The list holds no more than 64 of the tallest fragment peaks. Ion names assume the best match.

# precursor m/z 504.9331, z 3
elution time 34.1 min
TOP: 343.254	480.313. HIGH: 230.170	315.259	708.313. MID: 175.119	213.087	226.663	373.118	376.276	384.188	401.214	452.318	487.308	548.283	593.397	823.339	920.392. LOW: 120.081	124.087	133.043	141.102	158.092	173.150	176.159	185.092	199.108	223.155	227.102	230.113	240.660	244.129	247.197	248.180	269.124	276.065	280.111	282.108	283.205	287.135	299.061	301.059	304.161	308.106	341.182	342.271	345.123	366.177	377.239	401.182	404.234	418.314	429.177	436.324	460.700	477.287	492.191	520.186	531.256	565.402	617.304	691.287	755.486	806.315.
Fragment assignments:
175.119  y1 +R
304.161  y2 +E
401.214  y3 +P
548.283  y4 +F
708.313  y5 +C(+57.02)
823.339  y6 +D
920.392  y7 +P
460.700  y7++
343.254  b1 +(+229.16)-I
480.313  b2 +H
240.660  b2++
593.397  b3 +I
158.092  y1-NH3
287.135  y2-NH3
384.188  y3-NH3
531.256  y4-NH3
691.287  y5-NH3
806.315  y6-NH3
315.259  a1
452.318  a2
565.402  a3
185.092  int(PD-CO)
199.108  int(PE-CO)
213.087  int(PD)
227.102  int(PE)
276.065  int(DC(+57.02))
280.111  int(C(+57.02)F-CO)
308.106  int(C(+57.02)F)
373.118  int(PDC(+57.02))
520.186  int(PDC(+57.02)F)
120.081  Imm-F
133.043  Imm-C(cam)
230.170  cleaved tag
Candidate: (+229.16)-IHIPDC(+57.02)FPER 99%
Modifications: a TMT 6/10/11-plex tag on the N-terminus and carbamidomethylation on C6
Monoisotopic mass: 1511.7758 Da
Precursor mass error: +1.1 ppm
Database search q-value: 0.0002
Organism: Rattus norvegicus
Measured neutral mass: 1511.777 Da
Stretches of unproven order: none

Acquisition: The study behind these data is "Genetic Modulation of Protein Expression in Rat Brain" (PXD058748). Source species: Rattus norvegicus. Sample conditions: material: whole brain. Proteins were digested with trypsin. Fragmentation: HCD; instrument: Orbitrap Fusion.